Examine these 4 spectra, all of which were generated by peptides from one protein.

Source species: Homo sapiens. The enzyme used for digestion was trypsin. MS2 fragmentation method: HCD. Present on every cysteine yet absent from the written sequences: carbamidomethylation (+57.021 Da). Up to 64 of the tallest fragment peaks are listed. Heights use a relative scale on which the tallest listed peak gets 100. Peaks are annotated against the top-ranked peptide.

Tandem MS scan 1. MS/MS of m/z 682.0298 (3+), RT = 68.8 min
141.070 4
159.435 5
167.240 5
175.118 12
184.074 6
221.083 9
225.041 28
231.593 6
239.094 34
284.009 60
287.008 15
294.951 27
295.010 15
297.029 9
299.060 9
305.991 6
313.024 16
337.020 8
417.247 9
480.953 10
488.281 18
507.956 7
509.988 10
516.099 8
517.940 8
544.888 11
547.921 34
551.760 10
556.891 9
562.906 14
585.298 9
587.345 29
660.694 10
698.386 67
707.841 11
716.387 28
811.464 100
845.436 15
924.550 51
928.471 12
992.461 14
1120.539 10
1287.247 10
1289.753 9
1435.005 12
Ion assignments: y_1 +R at 175.118, y_3 +IE at 417.247, y_4 +A at 488.281, y_5 +V at 587.345, y_6 +E at 716.387, y_7 +E at 845.436, y_8 +M[+15.9949] at 992.461, y_9 +Q at 1120.539, b_5 at 585.298, b_6 +I at 698.386, b_7 +L at 811.464, b_8 +L at 924.550, y_8-CH4SO at 928.471, y_9-H2O 2+ at 551.760, parent-CH4SO 3+ at 660.694
Suggested sequence: DRIEAILLQM[+15.9949]EEVAIER
Estimated probability: 0.99
Alternative assignments: n/a

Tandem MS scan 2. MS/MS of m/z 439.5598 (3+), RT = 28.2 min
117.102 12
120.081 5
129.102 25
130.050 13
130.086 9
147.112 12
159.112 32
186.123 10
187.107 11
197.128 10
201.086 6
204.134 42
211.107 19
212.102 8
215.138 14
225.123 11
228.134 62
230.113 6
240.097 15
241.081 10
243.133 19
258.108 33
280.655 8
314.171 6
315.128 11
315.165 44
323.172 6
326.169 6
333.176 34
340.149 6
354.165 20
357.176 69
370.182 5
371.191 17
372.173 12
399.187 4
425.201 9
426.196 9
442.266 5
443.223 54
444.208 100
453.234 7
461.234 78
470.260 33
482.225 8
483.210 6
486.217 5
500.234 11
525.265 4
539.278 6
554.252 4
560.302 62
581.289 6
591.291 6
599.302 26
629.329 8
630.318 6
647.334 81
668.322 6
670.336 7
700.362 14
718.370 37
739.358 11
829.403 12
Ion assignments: y_1 +K at 147.112, y_2 +G at 204.134, y_3 +E at 333.176, y_4 +Q at 461.234, y_5 +V at 560.302, y_5 2+ at 280.655, y_6 +S at 647.334, y_7 +A at 718.370, b_2 +VQ at 228.134, b_3 +E at 357.176, b_4 +L at 470.260, b_5 +E at 599.302, b_6 +A at 670.336, y_1-H2O at 129.102, y_1-NH3 at 130.086, y_2-H2O at 186.123, y_2-NH3 at 187.107, y_3-H2O at 315.165, y_4-H2O at 443.223, y_4-NH3 at 444.208, y_6-H2O at 629.329, y_7-H2O at 700.362, y_8-H2O at 829.403, b_2-NH3 at 211.107, b_3-NH3 at 340.149, b_4-NH3 at 453.234, b_5-H2O at 581.289, b_7-H2O at 739.358, a_4 at 442.266, EA internal at 201.086, EL-CO internal at 215.138, EL-H2O internal at 225.123, QE-CO internal at 230.113, QE-H2O internal at 240.097, EL internal at 243.133, QE internal at 258.108, LEA internal at 314.171, QEG internal at 315.128, ELE-H2O internal at 354.165, QEL internal at 371.191, ELE internal at 372.173, QELE internal at 500.234
Suggested sequence: VQELEASVQEGK
Estimated probability: 0.99
Alternative assignments: n/a

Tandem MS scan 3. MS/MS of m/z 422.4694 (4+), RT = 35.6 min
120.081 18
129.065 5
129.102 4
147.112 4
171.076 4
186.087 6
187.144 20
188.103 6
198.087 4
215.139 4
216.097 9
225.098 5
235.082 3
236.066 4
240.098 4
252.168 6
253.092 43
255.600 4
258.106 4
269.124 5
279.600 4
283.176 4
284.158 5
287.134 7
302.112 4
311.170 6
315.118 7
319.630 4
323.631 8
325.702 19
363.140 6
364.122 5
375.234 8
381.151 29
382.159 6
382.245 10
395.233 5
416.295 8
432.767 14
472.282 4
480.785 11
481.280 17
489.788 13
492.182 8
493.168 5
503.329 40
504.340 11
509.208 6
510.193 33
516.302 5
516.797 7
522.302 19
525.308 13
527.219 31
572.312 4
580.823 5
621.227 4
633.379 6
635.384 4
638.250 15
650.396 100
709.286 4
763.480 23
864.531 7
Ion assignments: y_1 +K at 147.112, y_3 +LR at 416.295, y_4 +S at 503.329, y_4 2+ at 252.168, y_5 +F at 650.396, y_5 2+ at 325.702, y_6 +I at 763.480, y_6 2+ at 382.245, y_7 +T at 864.531, y_7 2+ at 432.767, y_8 2+ +N at 489.788, y_9 2+ +A at 525.308, b_2 +DH at 253.092, b_3 +Q at 381.151, b_4 +E at 510.193, b_4 2+ at 255.600, b_5 +Q at 638.250, b_5 2+ at 319.630, b_6 +A at 709.286, y_1-H2O at 129.102, y_8-H2O 2+ at 480.785, y_8-NH3 2+ at 481.280, y_9-H2O 2+ at 516.302, y_9-NH3 2+ at 516.797, y_10-NH3 2+ at 580.823, b_2-H2O at 235.082, b_3-H2O at 363.140, b_3-NH3 at 364.122, b_4-H2O at 492.182, b_4-NH3 at 493.168, b_5-NH3 at 621.227, a_2 at 225.098, AN internal at 186.087, TI-CO internal at 187.144, NT-CO internal at 188.103, NT-H2O internal at 198.087, TI internal at 215.139, NT internal at 216.097, QE-H2O internal at 240.098, QE internal at 258.106, ANT-H2O internal at 269.124, ANT internal at 287.134, imm. F at 120.081
Suggested sequence: DHQEQANTIFSLRK
Estimated probability: 0.99
Alternative assignments: n/a

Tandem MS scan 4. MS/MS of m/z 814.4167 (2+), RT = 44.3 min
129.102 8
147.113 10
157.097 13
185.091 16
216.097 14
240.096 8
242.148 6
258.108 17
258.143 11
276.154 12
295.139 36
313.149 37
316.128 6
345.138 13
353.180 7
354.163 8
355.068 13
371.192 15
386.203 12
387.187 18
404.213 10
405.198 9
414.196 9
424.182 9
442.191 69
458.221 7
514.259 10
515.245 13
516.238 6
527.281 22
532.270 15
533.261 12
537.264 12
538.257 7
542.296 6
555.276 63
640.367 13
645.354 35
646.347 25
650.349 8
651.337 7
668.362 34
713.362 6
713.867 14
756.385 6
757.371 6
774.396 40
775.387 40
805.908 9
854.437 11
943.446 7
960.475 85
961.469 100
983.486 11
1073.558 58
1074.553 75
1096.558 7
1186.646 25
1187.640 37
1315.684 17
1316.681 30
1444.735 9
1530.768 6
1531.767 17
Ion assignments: y_1 +K at 147.113, y_2 +E at 276.154, y_3 +Q at 404.213, y_4 +Q at 532.270, y_5 +L at 645.354, y_6 +E at 774.396, y_7 +W at 960.475, y_8 +L at 1073.558, y_9 +L at 1186.646, y_10 +E at 1315.684, y_12 +SQ at 1530.768, b_2 +PS at 185.091, b_3 +Q at 313.149, b_4 +E at 442.191, b_5 +L at 555.276, b_6 +L at 668.362, b_7 +W at 854.437, b_8 +E at 983.486, b_9 +L at 1096.558, y_1-H2O at 129.102, y_2-H2O at 258.143, y_3-H2O at 386.203, y_3-NH3 at 387.187, y_4-H2O at 514.259, y_4-NH3 at 515.245, y_6-H2O at 756.385, y_6-NH3 at 757.371, y_7-NH3 at 943.446, y_11-H2O 2+ at 713.362, y_11-NH3 2+ at 713.867, b_3-H2O at 295.139, b_4-H2O at 424.182, b_5-H2O at 537.264, b_6-H2O at 650.349, b_6-NH3 at 651.337, a_2 at 157.097, a_4 at 414.196, a_5 at 527.281, a_6 at 640.367, parent-NH3 2+ at 805.908, SQ internal at 216.097, QE-H2O internal at 240.096, LQ internal at 242.148, QE internal at 258.108, WE internal at 316.128, SQE internal at 345.138, QEL-H2O internal at 353.180, QEL internal at 371.192, SQEL internal at 458.221, ELLW internal at 542.296, y_8 isotope at 1074.553
Suggested sequence: PSQELLWELQQEK
Estimated probability: 0.99
Alternative assignments: n/a

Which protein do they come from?
Caspase recruitment domain-containing protein 9 (CARD9, Q9H257).

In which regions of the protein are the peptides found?
PSQELLWELQQEK (242-254), VQELEASVQEGK (261-272), DHQEQANTIFSLRK (293-306), DRIEAILLQMEEVAIER (341-357).

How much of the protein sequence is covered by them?
The covered part amounts to 56 of 536 residues (10%).